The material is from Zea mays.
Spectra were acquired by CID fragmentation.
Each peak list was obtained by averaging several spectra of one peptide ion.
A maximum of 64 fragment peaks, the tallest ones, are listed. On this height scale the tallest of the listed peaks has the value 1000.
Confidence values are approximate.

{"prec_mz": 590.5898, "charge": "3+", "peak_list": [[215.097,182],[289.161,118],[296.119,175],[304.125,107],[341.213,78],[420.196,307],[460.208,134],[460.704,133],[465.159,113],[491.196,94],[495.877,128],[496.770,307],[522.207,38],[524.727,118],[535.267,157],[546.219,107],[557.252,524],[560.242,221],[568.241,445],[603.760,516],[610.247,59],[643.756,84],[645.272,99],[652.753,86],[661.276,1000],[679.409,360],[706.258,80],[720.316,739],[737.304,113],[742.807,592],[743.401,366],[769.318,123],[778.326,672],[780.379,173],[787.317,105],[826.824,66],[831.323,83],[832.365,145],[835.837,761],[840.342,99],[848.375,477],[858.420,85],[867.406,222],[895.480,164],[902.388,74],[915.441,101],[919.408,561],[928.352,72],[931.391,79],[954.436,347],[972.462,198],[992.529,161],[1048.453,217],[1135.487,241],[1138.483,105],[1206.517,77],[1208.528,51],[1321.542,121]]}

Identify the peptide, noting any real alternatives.
VDAYDASEAQYHMNR, probability 0.99

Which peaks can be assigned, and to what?
661.276  y11++
835.837  y14++
720.316  y5
778.326  y13++
742.807  y12++
919.408  y7
557.252  y4
603.760  y10++
848.375  y6
568.241  y9++
420.196  y3
1135.487  y9
1048.453  y8
215.097  b2
460.208  y7++
460.704  y7++ M+1
769.318  y13-H2O++
1321.542  y11
524.727  y8++
289.161  y2
465.159  internal DAYD
546.219  b5-H2O
652.753  y11-NH3++
1206.517  y10
902.388  y7-NH3
826.824  y14-H2O++

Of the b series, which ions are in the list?
b2.

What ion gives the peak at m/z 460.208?
The peak at m/z 460.208 is assigned to y7++, which represents the last 7 residues (AQYHMNR), charge 2+.

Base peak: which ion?
You are looking at y11++ at m/z 661.276, which corresponds to the last 11 residues (DASEAQYHMNR), charge 2+.

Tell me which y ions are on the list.
y2, y3, y4, y5, y6, y7, y8, y9, y10, y11, y12, y13 and y14.